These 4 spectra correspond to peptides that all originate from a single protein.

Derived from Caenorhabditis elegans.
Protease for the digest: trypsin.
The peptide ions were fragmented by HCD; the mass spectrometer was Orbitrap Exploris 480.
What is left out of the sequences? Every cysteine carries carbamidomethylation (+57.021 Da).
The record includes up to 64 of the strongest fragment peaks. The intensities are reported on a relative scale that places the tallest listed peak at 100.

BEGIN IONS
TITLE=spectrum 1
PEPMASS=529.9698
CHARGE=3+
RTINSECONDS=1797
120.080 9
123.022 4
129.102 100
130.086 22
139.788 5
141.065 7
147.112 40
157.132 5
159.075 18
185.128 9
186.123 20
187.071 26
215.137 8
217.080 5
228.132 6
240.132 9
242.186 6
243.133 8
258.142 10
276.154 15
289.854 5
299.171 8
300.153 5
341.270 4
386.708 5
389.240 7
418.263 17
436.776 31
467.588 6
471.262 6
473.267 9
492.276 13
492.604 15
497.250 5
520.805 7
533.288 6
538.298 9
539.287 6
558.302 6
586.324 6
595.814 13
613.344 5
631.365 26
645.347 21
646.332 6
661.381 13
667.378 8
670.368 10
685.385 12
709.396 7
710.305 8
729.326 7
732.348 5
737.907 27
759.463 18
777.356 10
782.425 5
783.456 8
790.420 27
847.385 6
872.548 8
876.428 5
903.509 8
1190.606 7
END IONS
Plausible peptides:
  LGKVDATIEKDLGTK (confidence 0.99)
Ion assignments: 129.102 is y1-H2O+ | 130.086 is y1-NH3+ | 147.112 is y1+ | 258.142 is y5-H2O++ | 386.708 is y7-H2O++ | 418.263 is y4+ | 473.267 is y13+++ | 533.288 is y5+ | 538.298 is y10++ | 595.814 is y11++ | 645.347 is y12++ | 661.381 is y6+ | 667.378 is b7-H2O+ | 685.385 is b7+ | 709.396 is y13++ | 737.907 is y14++ | 790.420 is y7+ | 903.509 is y8+ | 1190.606 is y11+

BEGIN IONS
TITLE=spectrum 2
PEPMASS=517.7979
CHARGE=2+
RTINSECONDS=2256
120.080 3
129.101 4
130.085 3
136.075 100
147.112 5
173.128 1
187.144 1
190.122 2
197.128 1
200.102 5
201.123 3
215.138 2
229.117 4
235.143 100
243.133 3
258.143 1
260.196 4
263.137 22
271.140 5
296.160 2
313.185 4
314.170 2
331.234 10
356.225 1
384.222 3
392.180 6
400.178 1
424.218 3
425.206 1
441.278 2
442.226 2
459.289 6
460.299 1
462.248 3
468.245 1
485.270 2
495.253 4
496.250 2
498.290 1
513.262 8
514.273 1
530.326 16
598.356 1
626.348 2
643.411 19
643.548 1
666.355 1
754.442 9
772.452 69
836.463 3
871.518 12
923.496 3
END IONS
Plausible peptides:
  YVELAQALK (confidence 0.99)
Ion assignments: 129.101 is y1-H2O+ | 130.085 is y1-NH3+ | 136.075 is imm Y | 147.112 is y1+ | 200.102 is int(AQ) | 201.123 is int(VE-CO) | 215.138 is int(EL-CO) | 229.117 is int(VE) | 235.143 is a2+ | 243.133 is int(EL) | 260.196 is y2+ | 263.137 is b2+ | 271.140 is int(AQA) | 296.160 is int(ELA-H2O) | 313.185 is int(LAQ) | 314.170 is int(ELA) | 331.234 is y3+ | 384.222 is int(LAQA) | 392.180 is b3+ | 441.278 is y4-H2O+ | 442.226 is int(ELAQ) | 459.289 is y4+ | 530.326 is y5+ | 643.411 is y6+ | 754.442 is y7-H2O+ | 772.452 is y7+ | 871.518 is y8+

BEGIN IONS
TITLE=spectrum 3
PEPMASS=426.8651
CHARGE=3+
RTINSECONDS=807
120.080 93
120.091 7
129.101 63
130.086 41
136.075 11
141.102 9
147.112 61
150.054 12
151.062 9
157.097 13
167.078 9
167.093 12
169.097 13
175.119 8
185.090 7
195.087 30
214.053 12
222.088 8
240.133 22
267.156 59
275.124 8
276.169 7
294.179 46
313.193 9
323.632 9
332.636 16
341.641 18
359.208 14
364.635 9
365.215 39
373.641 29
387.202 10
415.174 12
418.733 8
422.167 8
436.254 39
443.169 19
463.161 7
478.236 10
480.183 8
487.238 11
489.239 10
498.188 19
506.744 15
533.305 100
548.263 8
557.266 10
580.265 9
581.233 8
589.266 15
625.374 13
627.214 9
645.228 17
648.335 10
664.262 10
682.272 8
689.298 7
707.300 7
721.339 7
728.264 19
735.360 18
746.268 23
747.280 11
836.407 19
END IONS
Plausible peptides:
  TM[Oxidation]GHTSDPAAFK (confidence 0.99)
Ion assignments: 120.080 is imm F | 129.101 is y1-H2O+ | 130.086 is y1-NH3+ | 141.102 is int(PA-CO) | 147.112 is y1+ | 167.093 is int(GH-CO) | 169.097 is int(PA) | 185.090 is b2-CH4SO+ | 195.087 is int(GH) | 222.088 is b4++ | 240.133 is int(PAA) | 267.156 is y5++ | 276.169 is y2-H2O+ | 294.179 is y2+ | 364.635 is b7-H2O++ | 365.215 is y3+ | 373.641 is b7++ | 387.202 is int(PAAF) | 415.174 is a4+ | 422.167 is b8++ | 436.254 is y4+ | 443.169 is b4+ | 478.236 is y9-H2O++ | 487.238 is y9++ | 506.744 is y10-H2O++ | 533.305 is y5+ | 557.266 is y11-CH4SO++ | 580.265 is y11-H2O++ | 589.266 is y11++ | 648.335 is y6+ | 682.272 is b7-CH4SO+ | 728.264 is b7-H2O+ | 735.360 is y7+ | 746.268 is b7+ | 836.407 is y8+

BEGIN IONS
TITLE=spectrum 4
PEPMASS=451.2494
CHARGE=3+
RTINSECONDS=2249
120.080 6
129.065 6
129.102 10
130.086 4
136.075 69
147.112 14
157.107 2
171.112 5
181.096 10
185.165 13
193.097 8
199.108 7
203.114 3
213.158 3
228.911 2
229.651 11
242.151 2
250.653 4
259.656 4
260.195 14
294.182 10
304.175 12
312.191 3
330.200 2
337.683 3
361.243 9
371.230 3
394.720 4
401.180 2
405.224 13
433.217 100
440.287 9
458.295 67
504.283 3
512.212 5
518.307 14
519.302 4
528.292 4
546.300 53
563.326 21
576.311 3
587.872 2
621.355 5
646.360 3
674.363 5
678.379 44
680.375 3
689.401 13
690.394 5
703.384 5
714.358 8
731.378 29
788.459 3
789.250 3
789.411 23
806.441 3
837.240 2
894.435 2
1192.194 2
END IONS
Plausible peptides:
  RFEIQGYPTLK (confidence 0.99)
Ion assignments: 120.080 is imm F | 129.102 is y1-H2O+ | 130.086 is y1-NH3+ | 136.075 is imm Y | 147.112 is y1+ | 171.112 is int(PT-CO) | 181.096 is int(PT-H2O) | 199.108 is int(PT) | 229.651 is y4++ | 242.151 is int(IQ) | 260.195 is y2+ | 294.182 is int(PTL-H2O) | 304.175 is b2+ | 312.191 is int(PTL) | 337.683 is b5++ | 361.243 is y3+ | 394.720 is y7-H2O++ | 405.224 is a3+ | 433.217 is b3+ | 440.287 is y4-H2O+ | 458.295 is y4+ | 518.307 is a4+ | 528.292 is b4-H2O+ | 546.300 is b4+ | 621.355 is y5+ | 646.360 is a5+ | 674.363 is b5+ | 678.379 is y6+ | 703.384 is a6+ | 714.358 is b6-NH3+ | 731.378 is b6+ | 789.411 is y7-NH3+ | 806.441 is y7+ | 894.435 is b7+

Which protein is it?
Probable protein disulfide-isomerase A4 (C14B9.2, P34329).

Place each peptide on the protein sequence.
RFEIQGYPTLK (100-110), LGKVDATIEKDLGTK (202-216), TMGHTSDPAAFK (305-316), YVELAQALK (539-547).

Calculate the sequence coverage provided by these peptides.
That is 47 of 618 residues, so 8%.